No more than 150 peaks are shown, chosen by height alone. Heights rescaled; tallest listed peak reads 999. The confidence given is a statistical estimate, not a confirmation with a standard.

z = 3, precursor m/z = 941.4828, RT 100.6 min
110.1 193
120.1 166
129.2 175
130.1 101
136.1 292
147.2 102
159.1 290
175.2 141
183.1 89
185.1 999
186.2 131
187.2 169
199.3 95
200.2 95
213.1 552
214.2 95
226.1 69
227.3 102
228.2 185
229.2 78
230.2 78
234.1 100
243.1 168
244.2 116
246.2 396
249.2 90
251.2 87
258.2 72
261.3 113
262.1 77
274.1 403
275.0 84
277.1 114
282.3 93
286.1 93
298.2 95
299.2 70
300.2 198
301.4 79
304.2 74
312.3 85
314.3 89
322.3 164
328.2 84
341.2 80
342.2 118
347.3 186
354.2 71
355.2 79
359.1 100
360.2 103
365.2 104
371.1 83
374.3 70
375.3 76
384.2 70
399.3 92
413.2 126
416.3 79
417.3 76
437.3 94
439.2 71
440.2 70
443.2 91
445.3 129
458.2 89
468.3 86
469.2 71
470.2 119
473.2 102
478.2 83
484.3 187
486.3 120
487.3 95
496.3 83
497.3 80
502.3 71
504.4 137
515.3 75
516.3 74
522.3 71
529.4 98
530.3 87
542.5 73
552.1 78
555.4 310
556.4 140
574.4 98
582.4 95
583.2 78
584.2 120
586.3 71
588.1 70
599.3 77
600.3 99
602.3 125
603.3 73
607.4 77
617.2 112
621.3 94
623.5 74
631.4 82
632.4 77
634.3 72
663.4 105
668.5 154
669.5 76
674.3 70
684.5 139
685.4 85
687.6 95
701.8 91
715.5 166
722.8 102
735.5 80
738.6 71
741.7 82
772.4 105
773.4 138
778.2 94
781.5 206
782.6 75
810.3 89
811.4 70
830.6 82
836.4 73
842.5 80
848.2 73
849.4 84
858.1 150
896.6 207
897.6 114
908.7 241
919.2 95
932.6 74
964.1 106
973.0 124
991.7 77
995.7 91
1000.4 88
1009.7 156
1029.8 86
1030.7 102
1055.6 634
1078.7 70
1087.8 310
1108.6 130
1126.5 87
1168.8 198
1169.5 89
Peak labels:
ion	m/z
y1 +K	147.2
y2 +S	234.1
y3 +I	347.3
y4 +H	484.3
y5 +A	555.4
y6 +I	668.5
y7 +L	781.5
y8 +D	896.6
y9 +L	1009.7
y16^2+	908.7
y17^2+ +E	973.0
y19^2+ +DN	1087.8
b2 +LV	213.1
b3 +S	300.2
b4 +W	486.3
y1-18	129.2
y9-18	991.7
b3-18	282.3
b4-18	468.3
a2	185.1
b14^2+ or y15^2+	858.1
b16^2+ or y17-18^2+	964.1
y10 or b9	1108.6
imm H	110.1
imm Y	136.1
imm W	159.1
y5 13C	556.4
y6 13C	669.5
y7 13C	782.6
y8 13C	897.6
Proposed peptides:
1. LVSWYDNETGYSNK[+57.0215]VLDLIAHISK (0.70)
Measured neutral mass: 2821.427 Da

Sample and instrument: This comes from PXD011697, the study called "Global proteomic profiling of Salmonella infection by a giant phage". Sample source (organism): Salmonella phage SPN3US. The sample: material: cells; medium: M9CA medium with glucose. Proteolysis was carried out with trypsin. Acquired on Orbitrap Fusion Lumos. Fragment masses are of low resolution, good to about 0.5 m/z.